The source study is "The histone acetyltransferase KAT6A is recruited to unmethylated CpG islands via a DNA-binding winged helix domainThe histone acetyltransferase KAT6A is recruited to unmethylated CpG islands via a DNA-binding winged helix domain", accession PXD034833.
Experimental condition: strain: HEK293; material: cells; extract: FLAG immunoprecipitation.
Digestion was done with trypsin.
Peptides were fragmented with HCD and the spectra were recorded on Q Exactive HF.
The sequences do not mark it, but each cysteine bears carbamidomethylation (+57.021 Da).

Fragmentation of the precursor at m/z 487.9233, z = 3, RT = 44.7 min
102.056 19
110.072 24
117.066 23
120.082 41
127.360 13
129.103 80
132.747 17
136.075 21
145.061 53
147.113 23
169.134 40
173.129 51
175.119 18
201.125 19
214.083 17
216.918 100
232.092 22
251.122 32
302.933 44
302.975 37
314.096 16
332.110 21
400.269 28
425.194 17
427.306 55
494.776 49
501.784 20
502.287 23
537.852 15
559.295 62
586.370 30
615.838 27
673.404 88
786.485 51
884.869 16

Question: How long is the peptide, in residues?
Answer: 14 residues.

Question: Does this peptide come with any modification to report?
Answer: Nope.

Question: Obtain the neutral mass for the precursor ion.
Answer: Result 1460.748 Da; calc: (m/z − 1.00728) × 3.

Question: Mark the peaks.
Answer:
y1: 175.12
y3: 400.27
y5: 586.37
y6: 673.40
y7: 786.49
y9^2: 501.78
y10^2: 559.30
y11^2: 615.84
b2: 145.06
b3: 232.09
b3-18: 214.08
a2: 117.07
internal DSE-18: 314.10
internal DSE: 332.11
immonium E: 102.06
y9^2 M+1: 502.29

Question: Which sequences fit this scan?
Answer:
* SGSLDSELSVSPKR, probability 99%

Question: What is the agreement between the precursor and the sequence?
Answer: The deviation from the calculated m/z of 487.9230 is +0.7 ppm.